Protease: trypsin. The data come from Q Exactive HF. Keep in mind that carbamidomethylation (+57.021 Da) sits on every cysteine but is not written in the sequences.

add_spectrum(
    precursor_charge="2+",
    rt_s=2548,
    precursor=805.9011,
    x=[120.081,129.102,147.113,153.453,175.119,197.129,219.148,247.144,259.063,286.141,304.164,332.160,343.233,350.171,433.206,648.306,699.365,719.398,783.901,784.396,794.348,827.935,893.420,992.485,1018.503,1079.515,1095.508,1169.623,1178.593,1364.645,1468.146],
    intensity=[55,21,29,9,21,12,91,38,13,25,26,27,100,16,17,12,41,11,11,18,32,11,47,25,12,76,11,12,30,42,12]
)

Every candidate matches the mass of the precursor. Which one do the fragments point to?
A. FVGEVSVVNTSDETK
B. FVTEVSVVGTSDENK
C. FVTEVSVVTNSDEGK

Answer: A

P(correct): 0.99
Labelled peaks: 219.148 -> a2, 1079.515 -> y10, 120.081 -> F immonium, 893.420 -> y8, 1364.645 -> y13, 247.144 -> b2, 794.348 -> y7, 1178.593 -> y11, 147.113 -> y1, 304.164 -> b3, 286.141 -> internal VGE, 992.485 -> y9, 129.102 -> y1-H2O, 433.206 -> b4